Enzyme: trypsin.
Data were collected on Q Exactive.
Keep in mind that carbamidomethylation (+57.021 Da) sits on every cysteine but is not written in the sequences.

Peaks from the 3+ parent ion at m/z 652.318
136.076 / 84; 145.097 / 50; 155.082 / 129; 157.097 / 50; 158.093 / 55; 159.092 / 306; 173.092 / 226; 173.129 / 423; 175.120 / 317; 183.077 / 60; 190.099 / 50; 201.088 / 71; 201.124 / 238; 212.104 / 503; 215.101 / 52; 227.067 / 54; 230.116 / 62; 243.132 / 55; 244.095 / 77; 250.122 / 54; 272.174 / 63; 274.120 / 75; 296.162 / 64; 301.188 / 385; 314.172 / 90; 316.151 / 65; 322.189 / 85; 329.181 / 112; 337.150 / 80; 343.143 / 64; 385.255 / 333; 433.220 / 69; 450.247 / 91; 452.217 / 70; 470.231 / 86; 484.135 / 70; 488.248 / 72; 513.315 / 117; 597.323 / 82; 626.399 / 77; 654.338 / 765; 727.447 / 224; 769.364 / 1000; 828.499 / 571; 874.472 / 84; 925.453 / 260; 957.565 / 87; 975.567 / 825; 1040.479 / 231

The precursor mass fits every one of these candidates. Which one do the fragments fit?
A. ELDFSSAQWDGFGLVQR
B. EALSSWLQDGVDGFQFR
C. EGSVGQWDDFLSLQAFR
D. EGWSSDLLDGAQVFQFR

EALSSWLQDGVDGFQFR (B). The b and y ions that match come to 2 for A, 10 for B, 2 for C and 4 for D.

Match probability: 99%
Peak annotations: 175.12 -> y1 | 322.19 -> y2 | 450.25 -> y3 | 597.32 -> y4 | 654.34 -> y5 | 769.36 -> y6 | 925.45 -> y8 | 1040.48 -> y9 | 201.09 -> b2 | 314.17 -> b3 | 158.09 -> y1-NH3 | 433.22 -> y3-NH3 | 183.08 -> b2-H2O | 296.16 -> b3-H2O | 470.23 -> b5-H2O | 173.09 -> a2 | 157.10 -> internal GV | 173.13 -> internal LS-CO | 201.12 -> internal LS | 244.10 -> internal QD | 274.12 -> internal SW | 159.09 -> immonium W